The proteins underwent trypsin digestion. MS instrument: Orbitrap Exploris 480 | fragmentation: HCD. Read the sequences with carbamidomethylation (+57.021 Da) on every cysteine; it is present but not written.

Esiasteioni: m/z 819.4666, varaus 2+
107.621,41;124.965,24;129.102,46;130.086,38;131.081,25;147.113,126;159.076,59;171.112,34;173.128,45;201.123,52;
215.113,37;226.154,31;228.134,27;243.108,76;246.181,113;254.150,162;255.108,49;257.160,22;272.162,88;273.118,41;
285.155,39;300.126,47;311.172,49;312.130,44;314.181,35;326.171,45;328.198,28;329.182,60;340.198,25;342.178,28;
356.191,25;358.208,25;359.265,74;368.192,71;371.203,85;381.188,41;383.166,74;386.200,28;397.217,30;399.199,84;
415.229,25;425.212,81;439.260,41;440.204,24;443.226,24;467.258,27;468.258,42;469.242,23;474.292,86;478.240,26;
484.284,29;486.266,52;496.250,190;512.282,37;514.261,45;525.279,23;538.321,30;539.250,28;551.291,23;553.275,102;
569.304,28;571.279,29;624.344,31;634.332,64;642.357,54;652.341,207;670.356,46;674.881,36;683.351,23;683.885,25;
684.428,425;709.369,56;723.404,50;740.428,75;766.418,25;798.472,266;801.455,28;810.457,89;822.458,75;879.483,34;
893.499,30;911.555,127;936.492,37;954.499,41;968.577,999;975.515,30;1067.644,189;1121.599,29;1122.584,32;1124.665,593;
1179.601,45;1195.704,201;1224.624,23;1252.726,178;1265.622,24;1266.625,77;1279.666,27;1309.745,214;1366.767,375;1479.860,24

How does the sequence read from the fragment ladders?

Since the precursor at m/z 819.4666 has charge 2+, its neutral mass is 1636.919 Da.

Reading from the C-terminal end, the y series starts at water plus a proton (19.018):
y1 147.113: +128.095 = K
y2 246.181: +99.068 = V
y3 359.265: +113.084 = L/I
y4 474.292: +115.027 = D
y6 684.428: +210.136 = a gap (could be L/I + P, in either order)
y7 798.472: +114.044 = N
y8 911.555: +113.083 = L/I
y9 968.577: +57.022 = G
y10 1067.644: +99.067 = V
y11 1124.665: +57.021 = G
y12 1195.704: +71.039 = A
y13 1252.726: +57.022 = G
y14 1309.745: +57.019 = G
y15 1366.767: +57.022 = G
y16 1479.860: +113.093 = L/I
From the end of the y ladder to the whole peptide (MH+): 158.07 = a gap (could be A + S, or G + T, in either order)

b ladder from the N-terminus, baseline proton = 1.007:
b2 159.076: +158.069 = a gap (could be A + S, or G + T, in either order)
b3 272.162: +113.086 = L/I
b4 329.182: +57.020 = G
b5 386.200: +57.018 = G
b6 443.226: +57.026 = G
b7 514.261: +71.035 = A
b8 571.279: +57.018 = G
b9 670.356: +99.077 = V
b ion 954.499: +284.143 = a gap (could be F + H, or Q + R, in either order)
b ion 1279.666: +325.167 = a gap, not read here
Spacing between the final b ion and MH+ minus water: 340.25 = a gap, not read here

The steps fix [gap 158.069]LGGGAGVGLN[gap 210.136]DLVK, where a mass stands for residues that they leave open. Mass does not tell L from I, so L stands for either.

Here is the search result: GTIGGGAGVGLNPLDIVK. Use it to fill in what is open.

158.069 = GT (calculated 158.069)
210.136 = PL (calculated 210.137)
Whole peptide: calculated 1636.915 Da, measured 1636.919.

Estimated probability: 0.99
Fragment annotation: 129.102 is y1-H2O, 130.086 is y1-NH3, 131.081 is a2, 147.113 is y1, 159.076 is b2, 171.112 is internal-IG, 228.134 is internal-LN, 243.108 is internal-GGGA, 246.181 is y2, 254.150 is b3-H2O, 272.162 is b3, 285.155 is internal-GLN, 311.172 is b4-H2O, 326.171 is internal-PLD, 329.182 is b4, 358.208 is a5, 359.265 is y3, 368.192 is b5-H2O, 386.200 is b5, 415.229 is a6, 425.212 is b6-H2O, 443.226 is b6, 474.292 is y4, 486.266 is a7, 496.250 is b7-H2O, 514.261 is b7, 538.321 is internal-PLDIV, 553.275 is b8-H2O, 571.279 is b8, 642.357 is a9, 652.341 is b9-H2O, 670.356 is b9, 674.881 is y15-H2O²⁺, 683.885 is y15²⁺, 684.428 is y6, 709.369 is b10-H2O, 740.428 is y16²⁺, 798.472 is y7, 810.457 is p-H2O²⁺, 911.555 is y8, 936.492 is b12-H2O, 954.499 is b12, 968.577 is y9, 1067.644 is y10, 1124.665 is y11, 1195.704 is y12, 1252.726 is y13, 1279.666 is b15, 1309.745 is y14, 1366.767 is y15, 1479.860 is y16